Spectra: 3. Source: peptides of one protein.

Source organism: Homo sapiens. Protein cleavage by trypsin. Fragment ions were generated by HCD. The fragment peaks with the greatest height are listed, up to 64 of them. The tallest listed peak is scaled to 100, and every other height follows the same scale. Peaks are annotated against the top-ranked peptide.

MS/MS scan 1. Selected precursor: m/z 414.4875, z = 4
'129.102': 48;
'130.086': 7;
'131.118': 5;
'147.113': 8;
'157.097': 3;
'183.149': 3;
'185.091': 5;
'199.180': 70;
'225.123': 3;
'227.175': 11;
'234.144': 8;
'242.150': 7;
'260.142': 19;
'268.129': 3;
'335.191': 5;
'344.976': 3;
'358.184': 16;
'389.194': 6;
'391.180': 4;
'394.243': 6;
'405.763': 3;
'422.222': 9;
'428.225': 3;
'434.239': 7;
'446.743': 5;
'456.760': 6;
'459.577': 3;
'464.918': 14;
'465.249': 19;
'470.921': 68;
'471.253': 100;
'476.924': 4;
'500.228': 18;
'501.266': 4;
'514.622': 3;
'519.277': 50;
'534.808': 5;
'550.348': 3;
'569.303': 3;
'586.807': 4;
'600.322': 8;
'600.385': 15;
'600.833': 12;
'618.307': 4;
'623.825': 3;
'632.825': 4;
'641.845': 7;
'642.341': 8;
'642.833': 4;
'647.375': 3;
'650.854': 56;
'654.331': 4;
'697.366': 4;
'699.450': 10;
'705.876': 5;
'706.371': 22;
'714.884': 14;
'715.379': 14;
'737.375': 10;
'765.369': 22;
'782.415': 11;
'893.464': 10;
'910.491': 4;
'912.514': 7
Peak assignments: 147.113 (y1+), 234.144 (y2+), 335.191 (y3+), 422.222 (y4+), 519.277 (y5+), 260.142 (y5++), 647.375 (y6+), 912.514 (y9+), 456.760 (y9++), 534.808 (y10++), 650.854 (y12++), 434.239 (y12+++), 714.884 (y13++), 476.924 (y13+++), 514.622 (y14+++), 227.175 (b2+), 129.102 (y1-H2O+), 130.086 (y1-NH3+), 501.266 (y5-H2O+), 641.845 (y12-H2O++), 642.341 (y12-NH3++), 705.876 (y13-H2O++), 706.371 (y13-NH3++), 199.180 (a2+), 157.097 (internal-PS-CO), 185.091 (internal-PS), 242.150 (internal-IQ), 389.194 (internal-TMR), 394.243 (internal-PPAK), 715.379 (y13++ isotope)
Likeliest peptide: LIQTMRPPAKPSTSK (firm)

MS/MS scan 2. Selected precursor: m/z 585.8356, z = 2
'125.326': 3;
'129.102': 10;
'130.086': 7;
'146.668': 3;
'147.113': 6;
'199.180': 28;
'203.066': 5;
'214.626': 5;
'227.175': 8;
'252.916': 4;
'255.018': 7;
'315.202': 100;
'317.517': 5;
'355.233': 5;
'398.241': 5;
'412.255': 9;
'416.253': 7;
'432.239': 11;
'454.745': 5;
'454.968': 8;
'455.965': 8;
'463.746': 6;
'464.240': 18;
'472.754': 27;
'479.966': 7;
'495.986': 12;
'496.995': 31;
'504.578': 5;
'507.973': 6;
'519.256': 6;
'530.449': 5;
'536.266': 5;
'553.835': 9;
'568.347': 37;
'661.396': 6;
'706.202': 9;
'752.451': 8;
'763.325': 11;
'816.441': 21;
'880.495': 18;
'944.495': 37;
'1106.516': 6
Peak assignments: 147.113 (y1+), 315.202 (y3+), 412.255 (y4+), 568.347 (y5+), 816.441 (y7+), 944.495 (y8+), 472.754 (y8++), 227.175 (b2+), 355.233 (b3+), 129.102 (y1-H2O+), 130.086 (y1-NH3+), 880.495 (y8-CH4SO+), 463.746 (y8-H2O++), 464.240 (y8-NH3++), 199.180 (a2+), 553.835 (prec-CH4SO++)
Likeliest peptide: LIQTM[Oxidation]RPPAK (firm)

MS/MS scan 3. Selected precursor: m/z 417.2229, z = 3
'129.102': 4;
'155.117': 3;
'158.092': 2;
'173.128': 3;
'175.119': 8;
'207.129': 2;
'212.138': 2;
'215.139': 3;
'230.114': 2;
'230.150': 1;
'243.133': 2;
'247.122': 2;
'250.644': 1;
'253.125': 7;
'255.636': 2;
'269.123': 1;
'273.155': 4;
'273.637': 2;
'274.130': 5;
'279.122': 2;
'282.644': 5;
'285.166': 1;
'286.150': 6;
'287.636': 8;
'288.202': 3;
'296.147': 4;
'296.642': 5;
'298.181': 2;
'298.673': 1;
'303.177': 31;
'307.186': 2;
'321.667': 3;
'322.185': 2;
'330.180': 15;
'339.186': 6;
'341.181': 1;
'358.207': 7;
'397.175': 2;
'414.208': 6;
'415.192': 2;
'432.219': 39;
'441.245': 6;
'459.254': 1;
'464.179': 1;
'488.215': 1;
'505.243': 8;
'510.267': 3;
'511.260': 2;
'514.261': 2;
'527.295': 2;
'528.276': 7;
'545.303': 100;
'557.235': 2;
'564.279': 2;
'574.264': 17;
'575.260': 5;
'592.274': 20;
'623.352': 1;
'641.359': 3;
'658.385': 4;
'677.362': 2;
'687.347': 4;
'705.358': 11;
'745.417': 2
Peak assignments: 175.119 (y1+), 303.177 (y2+), 432.219 (y3+), 545.303 (y4+), 273.155 (y4++), 658.385 (y5+), 745.417 (y6+), 230.150 (b2+), 358.207 (b3+), 505.243 (b4+), 253.125 (b4++), 592.274 (b5+), 296.642 (b5++), 705.358 (b6+), 158.092 (y1-NH3+), 285.166 (y2-H2O+), 286.150 (y2-NH3+), 414.208 (y3-H2O+), 415.192 (y3-NH3+), 527.295 (y4-H2O+), 528.276 (y4-NH3+), 641.359 (y5-NH3+), 212.138 (b2-H2O+), 341.181 (b3-NH3+), 441.245 (b4-CH4SO+), 488.215 (b4-NH3+), 574.264 (b5-H2O+), 287.636 (b5-H2O++), 687.347 (b6-H2O+), 564.279 (a5+), 677.362 (a6+), 215.139 (internal-LE-CO), 230.114 (internal-TQ), 243.133 (internal-LE), 464.179 (internal-TQM[Oxidation]S)
Likeliest peptide: KTQM[Oxidation]SILEQR (firm)

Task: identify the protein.
ATP-dependent RNA helicase DHX8 (DHX8, Q14562).

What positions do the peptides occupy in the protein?
LIQTMRPPAK (88-97), LIQTMRPPAKPSTSK (88-102), KTQMSILEQR (553-562).

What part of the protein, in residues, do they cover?
25 of 1220 residues, which is 2%.